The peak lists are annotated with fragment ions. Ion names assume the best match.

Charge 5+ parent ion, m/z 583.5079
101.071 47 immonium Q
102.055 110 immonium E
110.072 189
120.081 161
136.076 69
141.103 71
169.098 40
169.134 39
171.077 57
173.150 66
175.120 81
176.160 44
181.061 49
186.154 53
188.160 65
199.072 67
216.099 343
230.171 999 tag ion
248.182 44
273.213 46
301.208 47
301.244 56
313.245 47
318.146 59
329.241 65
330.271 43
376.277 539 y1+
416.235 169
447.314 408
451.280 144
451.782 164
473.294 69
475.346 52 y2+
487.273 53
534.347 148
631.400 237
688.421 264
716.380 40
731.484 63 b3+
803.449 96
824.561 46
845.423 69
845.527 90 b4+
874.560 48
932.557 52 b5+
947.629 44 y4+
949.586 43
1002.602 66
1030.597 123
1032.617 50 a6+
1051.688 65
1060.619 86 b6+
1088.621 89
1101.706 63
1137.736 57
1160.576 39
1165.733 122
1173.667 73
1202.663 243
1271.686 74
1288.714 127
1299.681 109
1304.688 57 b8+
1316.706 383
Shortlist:
1. [+229.1629]-SGK[+229.1629]NSQEDSEDSEDK[+229.1629]DVK[+229.1629] | probable
PTMs: a TMT 6/10/11-plex tag on the N-terminus, a TMT 6/10/11-plex tag on K3, a TMT 6/10/11-plex tag on K15 and a TMT 6/10/11-plex tag on K18 | Elemental formula: C109[13C]16H205N27[15N]4O47 | Monoisotopic mass: 2912.5022 Da | Precursor error: +0.3 ppm | Matched intensity: 29% | Cleavages seen: 8 of 17 | Protein match: Nuclear ubiquitous casein and cyclin-dependent kinase substrate 1 (NUCKS1, Q9H1E3) | Residues: 50-67 | Organism: Homo sapiens | Order not fixed by the main ion series: S1-K3, E7-D8, S9-D14, K15-D16

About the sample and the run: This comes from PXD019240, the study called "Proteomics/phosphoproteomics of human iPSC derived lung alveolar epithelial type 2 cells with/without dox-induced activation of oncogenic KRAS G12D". The specimen is from Homo sapiens. The sample: strain: iPSC line with NKX2-1 GFP and SFTPC tdTomato reporters; material: iPSC-derived alveolar epithelial type 2 cells; genotype: doxycycline-inducible KRAS G12D in AAVS1; extract: whole proteome; tmt mix: doxycycline vs vehicle. Enzyme used for proteolysis: trypsin. What were the spectra measured on? Q Exactive HF-X. Peaks come from MaxQuant's processed lists, in which most multiply charged fragments are given as 1+.